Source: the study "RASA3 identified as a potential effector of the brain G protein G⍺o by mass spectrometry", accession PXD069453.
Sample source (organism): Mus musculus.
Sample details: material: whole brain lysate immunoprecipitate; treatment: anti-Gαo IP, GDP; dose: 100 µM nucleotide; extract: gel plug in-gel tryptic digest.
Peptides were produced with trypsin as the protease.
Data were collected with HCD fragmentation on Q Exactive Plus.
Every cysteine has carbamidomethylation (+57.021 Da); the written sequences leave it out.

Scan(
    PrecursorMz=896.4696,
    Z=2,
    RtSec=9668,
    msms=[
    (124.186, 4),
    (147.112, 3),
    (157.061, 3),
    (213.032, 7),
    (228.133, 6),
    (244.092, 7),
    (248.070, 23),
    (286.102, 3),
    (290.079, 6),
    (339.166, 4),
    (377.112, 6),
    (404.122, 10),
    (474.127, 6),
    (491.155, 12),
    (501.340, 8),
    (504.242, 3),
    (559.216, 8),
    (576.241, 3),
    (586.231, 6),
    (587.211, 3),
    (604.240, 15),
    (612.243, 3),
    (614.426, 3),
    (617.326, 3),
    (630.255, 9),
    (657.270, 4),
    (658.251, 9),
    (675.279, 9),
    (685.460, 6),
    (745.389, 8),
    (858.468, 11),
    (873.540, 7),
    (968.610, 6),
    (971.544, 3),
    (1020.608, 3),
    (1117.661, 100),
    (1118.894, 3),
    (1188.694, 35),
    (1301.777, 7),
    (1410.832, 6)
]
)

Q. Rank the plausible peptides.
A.
1. SCENLAPFSTALQLLK (near certain, 99%)

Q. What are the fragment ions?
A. 147.112 y1 | 501.340 y4 | 614.426 y5 | 685.460 y6 | 873.540 y8 | 1020.608 y9 | 1117.661 y10 | 1188.694 y11 | 1301.777 y12 | 248.070 b2 | 377.112 b3 | 491.155 b4 | 604.240 b5 | 675.279 b6 | 474.127 b4-NH3 | 586.231 b5-H2O | 587.211 b5-NH3 | 657.270 b6-H2O | 658.251 b6-NH3 | 576.241 a5 | 228.133 int(NL) | 244.092 int(EN) | 290.079 int(CE) | 404.122 int(CEN) | 504.242 int(PFSTA) | 617.326 int(PFSTAL)